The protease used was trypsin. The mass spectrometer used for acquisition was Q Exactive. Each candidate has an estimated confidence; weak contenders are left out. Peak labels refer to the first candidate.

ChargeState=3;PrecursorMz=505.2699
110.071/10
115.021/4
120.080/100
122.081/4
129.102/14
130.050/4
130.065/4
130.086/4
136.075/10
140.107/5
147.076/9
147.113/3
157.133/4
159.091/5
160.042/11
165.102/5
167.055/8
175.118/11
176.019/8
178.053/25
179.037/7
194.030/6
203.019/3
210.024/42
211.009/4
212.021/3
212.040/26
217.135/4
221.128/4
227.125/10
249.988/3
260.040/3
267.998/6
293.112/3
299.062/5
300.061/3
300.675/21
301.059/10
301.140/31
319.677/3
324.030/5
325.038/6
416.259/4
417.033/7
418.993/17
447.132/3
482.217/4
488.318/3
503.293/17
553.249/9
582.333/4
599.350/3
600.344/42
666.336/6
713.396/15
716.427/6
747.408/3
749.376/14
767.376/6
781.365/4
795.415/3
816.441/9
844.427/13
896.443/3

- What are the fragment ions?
  y1 +R = 175.118, y3 +LQ = 416.259, y4 +S = 503.293, y5 +P = 600.344, y5(2+) = 300.675, y6 +F = 747.408, b4 = 482.217, b5 +A = 553.249, b6 +L = 666.336, b7 +T = 767.376, y5-H2O = 582.333, b7-H2O = 749.376, b8-H2O = 896.443, a2 = 157.133, Imm-H = 110.071, Imm-F = 120.080

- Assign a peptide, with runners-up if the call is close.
  ALC(cam)HALTFPSLQR (99%)

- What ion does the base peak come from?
  The ion Imm-F gives the peak at m/z 120.080; it corresponds to the immonium ion of phenylalanine.